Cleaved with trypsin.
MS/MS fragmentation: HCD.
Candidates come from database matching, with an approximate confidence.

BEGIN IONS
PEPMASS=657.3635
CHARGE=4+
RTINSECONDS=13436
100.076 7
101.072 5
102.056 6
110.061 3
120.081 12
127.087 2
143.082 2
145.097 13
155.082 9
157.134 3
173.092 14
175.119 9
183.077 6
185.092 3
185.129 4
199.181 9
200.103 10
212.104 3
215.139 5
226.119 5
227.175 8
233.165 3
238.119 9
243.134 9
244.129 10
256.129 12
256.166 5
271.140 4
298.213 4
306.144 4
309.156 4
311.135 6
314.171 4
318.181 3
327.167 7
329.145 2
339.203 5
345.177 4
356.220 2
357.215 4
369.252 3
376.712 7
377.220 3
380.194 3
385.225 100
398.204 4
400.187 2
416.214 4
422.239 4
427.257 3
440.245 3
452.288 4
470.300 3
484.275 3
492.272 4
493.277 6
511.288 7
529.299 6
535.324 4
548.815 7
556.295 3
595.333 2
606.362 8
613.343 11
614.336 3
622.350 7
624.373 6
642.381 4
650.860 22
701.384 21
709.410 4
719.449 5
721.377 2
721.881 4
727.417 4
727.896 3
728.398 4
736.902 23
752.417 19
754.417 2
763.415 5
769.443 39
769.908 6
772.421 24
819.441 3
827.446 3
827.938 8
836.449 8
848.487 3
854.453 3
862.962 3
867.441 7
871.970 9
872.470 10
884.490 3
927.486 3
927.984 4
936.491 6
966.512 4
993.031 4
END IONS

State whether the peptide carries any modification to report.
Nope.

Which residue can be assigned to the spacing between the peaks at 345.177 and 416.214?
It works out to 71.037, which fits alanine (A) (residue mass 71.037).

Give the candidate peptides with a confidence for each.
ATTAALLLEAQAATGFLVDPVRNQR (0.99)

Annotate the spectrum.
Q immonium at 101.072 | E immonium at 102.056 | F immonium at 120.081 | internal AA at 143.082 | a2 at 145.097 | b2-H2O at 155.082 | internal AL-CO at 157.134 | b2 at 173.092 | y1 at 175.119 | internal AL at 185.129 | internal LL-CO at 199.181 | internal AQ at 200.103 | internal LE-CO at 215.139 | internal TAA-H2O at 226.119 | internal LL at 227.175 | internal LE at 243.134 | internal TAA at 244.129 | b3-H2O at 256.129 | internal AAL at 256.166 | internal AQA at 271.140 | internal ALL at 298.213 | internal TGF at 306.144 | internal EAQ-H2O at 311.135 | internal LEA at 314.171 | internal GFL at 318.181 | b4-H2O at 327.167 | internal EAQ at 329.145 | b4 at 345.177 | internal LLE at 356.220 | internal TAAL at 357.215 | internal AALL at 369.252 | y6-NH3(2+) at 376.712 | y6(2+) at 385.225 | b5-H2O at 398.204 | b5 at 416.214 | internal LLEA at 427.257 | y8(2+) at 492.272 | b6-H2O at 511.288 | b6 at 529.299 | y9(2+) at 548.815 | y4-NH3 at 556.295 | internal PVRNQ at 595.333 | y10-H2O(2+) at 613.343 | y10(2+) at 622.350 | b7-H2O at 624.373 | b7 at 642.381 | y11(2+) at 650.860 | y12(2+) at 701.384 | y13-H2O(2+) at 727.896 | y13-H2O(2+) M+1 at 728.398 | y13(2+) at 736.902 | y6-NH3 at 752.417 | y14-H2O(2+) at 763.415 | y6 at 769.443 | y14(2+) at 772.421 | y15-H2O(2+) at 827.446 | y15-NH3(2+) at 827.938 | y15(2+) at 836.449 | y16-H2O(2+) at 862.962 | y7-NH3 at 867.441 | y16(2+) at 871.970 | y16(2+) M+1 at 872.470 | y17-H2O(2+) at 927.486 | y17-NH3(2+) at 927.984 | y17(2+) at 936.491 | y8-NH3 at 966.512 | y18(2+) at 993.031

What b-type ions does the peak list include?
b2, b4, b5, b6 and b7.